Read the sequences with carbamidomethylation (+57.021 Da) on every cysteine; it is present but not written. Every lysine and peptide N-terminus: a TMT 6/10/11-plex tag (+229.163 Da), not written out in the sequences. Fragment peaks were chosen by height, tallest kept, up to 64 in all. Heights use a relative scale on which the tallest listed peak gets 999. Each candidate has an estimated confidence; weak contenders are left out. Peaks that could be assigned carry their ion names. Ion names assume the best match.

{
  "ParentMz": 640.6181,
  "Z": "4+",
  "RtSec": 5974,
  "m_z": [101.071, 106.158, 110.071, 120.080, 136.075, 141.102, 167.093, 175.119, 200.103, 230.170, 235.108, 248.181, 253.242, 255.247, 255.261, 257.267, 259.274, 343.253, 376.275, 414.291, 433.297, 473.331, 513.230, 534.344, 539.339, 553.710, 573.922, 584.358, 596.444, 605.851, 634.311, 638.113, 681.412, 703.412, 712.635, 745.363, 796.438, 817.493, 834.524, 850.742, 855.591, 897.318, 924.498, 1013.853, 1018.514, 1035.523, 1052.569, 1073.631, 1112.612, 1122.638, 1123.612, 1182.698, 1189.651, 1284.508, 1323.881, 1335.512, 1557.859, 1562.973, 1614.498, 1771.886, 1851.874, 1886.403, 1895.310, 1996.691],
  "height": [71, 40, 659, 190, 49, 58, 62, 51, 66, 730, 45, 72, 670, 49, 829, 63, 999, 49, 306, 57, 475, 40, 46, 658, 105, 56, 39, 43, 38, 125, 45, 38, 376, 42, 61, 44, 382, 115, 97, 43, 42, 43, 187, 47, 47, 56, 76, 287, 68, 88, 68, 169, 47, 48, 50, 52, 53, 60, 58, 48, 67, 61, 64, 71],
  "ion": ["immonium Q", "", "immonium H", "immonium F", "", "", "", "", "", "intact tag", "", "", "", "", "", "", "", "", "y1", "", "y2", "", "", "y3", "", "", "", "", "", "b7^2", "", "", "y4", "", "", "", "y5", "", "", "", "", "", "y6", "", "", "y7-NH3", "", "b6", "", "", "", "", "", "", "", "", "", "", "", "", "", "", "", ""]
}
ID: SKDVQGHLLAQQDFTGK
Certainty: secure, 99%
Modified residues: only the fixed ones
Calculated mass: 2558.4425 Da
Mass error: +0.3 ppm
Matched intensity: 46%
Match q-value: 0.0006
Neutral mass: 2558.443 Da
Order taken from the database: S1-G6, L8-Q11

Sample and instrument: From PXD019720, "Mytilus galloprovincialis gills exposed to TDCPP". This one is from Mytilus galloprovincialis. Experimental condition: run type: fraction series; material: gills; mixed conditions: control, solvent control (acetone) and TDCPP 10 µg/L at 7 and 28 days; extract: high pH reversed-phase peptide fraction; fraction: fraction 7. Protein digestion was performed with trypsin. Tandem mass spectra were obtained on LTQ Orbitrap Elite.